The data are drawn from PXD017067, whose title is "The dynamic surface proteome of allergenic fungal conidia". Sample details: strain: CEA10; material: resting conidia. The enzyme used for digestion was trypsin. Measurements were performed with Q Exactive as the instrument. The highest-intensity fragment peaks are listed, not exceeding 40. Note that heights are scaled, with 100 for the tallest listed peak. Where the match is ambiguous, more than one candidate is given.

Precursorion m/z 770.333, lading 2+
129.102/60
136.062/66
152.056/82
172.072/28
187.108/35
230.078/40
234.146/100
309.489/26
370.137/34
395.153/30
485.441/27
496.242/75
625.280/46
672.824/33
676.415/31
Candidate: GNDGGNSAEIEFDSK - 0.90
Modified residues: none | Formula: C62H94N18O28 | Calculated mass: 1538.6485 Da | Matched intensity: 49% | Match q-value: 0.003 | Protein match: GPI anchored protein, putative (AFUA_4G09600, Q4WPK6) | Neutral mass: 1538.651 Da | Peptide ends: one end was not made by the enzyme | Order taken from the database: G1-N2, D3-I10, F12-D13, S14-K15
Fragment matches: 129.102 = y1-H2O+; 172.072 = b2+; 230.078 = internal DGG; 234.146 = y2+; 496.242 = y4+; 625.280 = y5+